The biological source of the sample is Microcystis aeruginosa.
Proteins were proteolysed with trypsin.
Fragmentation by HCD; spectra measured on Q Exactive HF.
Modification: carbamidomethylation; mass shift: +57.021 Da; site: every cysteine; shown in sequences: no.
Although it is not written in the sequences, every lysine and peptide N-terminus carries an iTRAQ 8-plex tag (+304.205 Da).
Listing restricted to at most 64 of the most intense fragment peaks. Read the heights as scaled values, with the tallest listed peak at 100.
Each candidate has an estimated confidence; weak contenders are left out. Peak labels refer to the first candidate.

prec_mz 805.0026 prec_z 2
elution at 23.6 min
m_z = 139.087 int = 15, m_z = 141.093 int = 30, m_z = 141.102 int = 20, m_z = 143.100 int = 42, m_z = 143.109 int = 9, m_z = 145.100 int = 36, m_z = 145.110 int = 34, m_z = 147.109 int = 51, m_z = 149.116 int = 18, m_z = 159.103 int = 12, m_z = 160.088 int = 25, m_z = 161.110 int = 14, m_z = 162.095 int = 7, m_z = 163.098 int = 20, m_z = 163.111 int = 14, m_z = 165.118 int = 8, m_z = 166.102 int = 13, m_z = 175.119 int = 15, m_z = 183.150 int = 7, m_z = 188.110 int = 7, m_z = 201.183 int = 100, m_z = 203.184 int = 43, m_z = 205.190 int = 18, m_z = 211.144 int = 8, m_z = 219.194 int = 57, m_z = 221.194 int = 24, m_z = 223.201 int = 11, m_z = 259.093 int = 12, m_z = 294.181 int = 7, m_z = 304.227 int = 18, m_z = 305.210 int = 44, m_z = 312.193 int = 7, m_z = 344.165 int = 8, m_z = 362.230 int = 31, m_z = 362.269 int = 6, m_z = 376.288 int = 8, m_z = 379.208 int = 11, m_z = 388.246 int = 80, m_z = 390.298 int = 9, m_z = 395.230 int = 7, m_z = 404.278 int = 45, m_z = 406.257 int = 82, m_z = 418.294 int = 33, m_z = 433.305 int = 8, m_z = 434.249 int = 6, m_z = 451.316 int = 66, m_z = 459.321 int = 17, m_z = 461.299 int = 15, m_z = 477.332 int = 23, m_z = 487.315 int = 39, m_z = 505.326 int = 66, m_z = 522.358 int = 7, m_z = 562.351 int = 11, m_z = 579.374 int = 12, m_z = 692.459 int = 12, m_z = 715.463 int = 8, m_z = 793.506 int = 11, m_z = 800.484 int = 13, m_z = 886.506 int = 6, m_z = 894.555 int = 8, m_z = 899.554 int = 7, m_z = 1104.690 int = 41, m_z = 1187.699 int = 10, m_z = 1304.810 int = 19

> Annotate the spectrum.
y1+ +K 451.316 | y2+ +Q 579.374 | y3+ +L 692.459 | y4+ +T 793.506 | y5+ +T 894.555 | y7+ +PL 1104.690 | b1+ +T 406.257 | b2+ +V 505.326 | b4+ +PL 715.463 | y1-H2O+ 433.305 | y2-NH3+ 562.351 | b2-H2O+ 487.315 | b6-H2O+ 899.554 | a2+ 477.332 | PLT-H2O internal 294.181 | PLT internal 312.193 | whole tag 305.210

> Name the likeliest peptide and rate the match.
TVPLTTLQK
Estimated confidence: high